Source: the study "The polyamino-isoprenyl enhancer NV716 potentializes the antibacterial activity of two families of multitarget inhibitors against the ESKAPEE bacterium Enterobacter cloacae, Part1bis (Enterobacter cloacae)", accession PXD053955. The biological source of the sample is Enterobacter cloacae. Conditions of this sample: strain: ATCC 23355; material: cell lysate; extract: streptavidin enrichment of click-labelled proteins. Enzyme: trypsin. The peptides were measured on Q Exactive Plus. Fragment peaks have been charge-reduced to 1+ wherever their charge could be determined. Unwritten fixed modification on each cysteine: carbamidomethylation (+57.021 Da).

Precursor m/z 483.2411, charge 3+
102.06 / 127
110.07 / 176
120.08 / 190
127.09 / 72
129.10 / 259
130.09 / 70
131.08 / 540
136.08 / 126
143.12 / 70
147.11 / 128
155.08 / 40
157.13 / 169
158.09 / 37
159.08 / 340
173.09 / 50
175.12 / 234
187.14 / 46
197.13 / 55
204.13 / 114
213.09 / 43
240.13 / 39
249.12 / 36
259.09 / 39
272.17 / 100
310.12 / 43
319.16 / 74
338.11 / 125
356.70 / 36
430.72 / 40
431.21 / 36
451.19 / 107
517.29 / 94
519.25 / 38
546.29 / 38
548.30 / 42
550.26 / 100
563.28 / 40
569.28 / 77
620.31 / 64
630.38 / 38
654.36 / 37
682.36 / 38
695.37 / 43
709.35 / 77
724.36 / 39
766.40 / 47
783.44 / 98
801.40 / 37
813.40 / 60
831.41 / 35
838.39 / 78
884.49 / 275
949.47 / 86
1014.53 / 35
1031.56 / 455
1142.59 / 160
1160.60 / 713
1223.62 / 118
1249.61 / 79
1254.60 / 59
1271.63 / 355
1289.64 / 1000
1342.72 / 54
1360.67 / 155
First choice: SAEEFTAFHRPR, near certain
Modified residues: none; Matched intensity: 64%; Backbone bonds with an ion: 9 of 11; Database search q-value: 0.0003; Source protein: S-methylmethionine:homocysteine methyltransferase (mmuM, A0A7H8UK82); Position in protein: 142-153; Species: Enterobacter cloacae; Precursor neutral mass: 1446.701 Da; Residues the ladder does not order: F8-R10
Annotation:
m/z 1289.64: y10+
m/z 1160.60: y9+
m/z 131.08: a2+
m/z 1031.56: y8+
m/z 1271.63: y10-H2O+
m/z 159.08: b2+
m/z 884.49: y7+
m/z 175.12: y1+
m/z 120.08: imm F
m/z 110.07: imm H
m/z 1142.59: y9-H2O+
m/z 1360.67: y11+
m/z 102.06: imm E
m/z 272.17: y2+
m/z 783.44: y6+
m/z 173.09: int(TA)
m/z 695.37: y5-NH3+
m/z 155.08: int(TA-H2O)
m/z 259.09: int(EE)
m/z 724.36: precursor++
m/z 158.09: y1-NH3+
m/z 356.70: y5++
m/z 249.12: int(FT)
m/z 1014.53: y8-NH3+